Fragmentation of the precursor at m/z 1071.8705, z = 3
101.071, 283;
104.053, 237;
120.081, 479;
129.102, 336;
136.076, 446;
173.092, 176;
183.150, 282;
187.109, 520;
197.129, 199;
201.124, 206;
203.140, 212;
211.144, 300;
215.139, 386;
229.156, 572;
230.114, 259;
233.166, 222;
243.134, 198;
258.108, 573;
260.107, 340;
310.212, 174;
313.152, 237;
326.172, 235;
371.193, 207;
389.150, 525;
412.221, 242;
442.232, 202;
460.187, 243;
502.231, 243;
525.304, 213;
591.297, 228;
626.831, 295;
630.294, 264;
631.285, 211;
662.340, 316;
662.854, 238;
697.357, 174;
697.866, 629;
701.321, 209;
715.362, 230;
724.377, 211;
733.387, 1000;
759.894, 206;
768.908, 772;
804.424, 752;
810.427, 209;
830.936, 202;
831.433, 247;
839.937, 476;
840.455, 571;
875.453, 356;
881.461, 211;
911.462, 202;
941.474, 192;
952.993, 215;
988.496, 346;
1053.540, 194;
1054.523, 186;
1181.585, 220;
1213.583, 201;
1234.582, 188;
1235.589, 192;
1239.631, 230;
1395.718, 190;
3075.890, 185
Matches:
- KLNPVEEATAQAAAAAAAAATAATQMAGAMQEIA, probability 90%
Elemental formula: C134H225N39O48S2; Error: +2.8 ppm; Bond coverage: 12 of 33; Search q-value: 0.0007; Order not fixed by the main ion series: K1-E7, T9-A10, Q11-A12, A20-E32, I33-A34
Peak labels:
mz,ion
101.071,imm. Q
104.053,imm. M
203.140,y2
260.107,internal MAG
326.172,internal PVE
371.193,internal QEI
389.150,internal MQE
442.232,y4-H2O
460.187,internal AMQE
502.231,internal MQEI
626.831,b12²⁺
662.340,b13²⁺
697.866,b14²⁺
701.321,y7-H2O
724.377,b15-H2O²⁺
733.387,b15²⁺
759.894,b16-H2O²⁺
768.908,b16²⁺
804.424,b17²⁺
810.427,b7
830.936,b18-H2O²⁺
831.433,b18-NH3²⁺
839.937,b18²⁺
875.453,b19²⁺
881.461,b8
952.993,b21-NH3²⁺
988.496,b22-NH3²⁺
1053.540,b10
1239.631,b27-NH3²⁺

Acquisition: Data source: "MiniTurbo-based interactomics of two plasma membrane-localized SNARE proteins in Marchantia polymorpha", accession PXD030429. The biological source of the sample is Marchantia polymorpha. Protease: trypsin. Instrument: Q Exactive (fragmentation by HCD).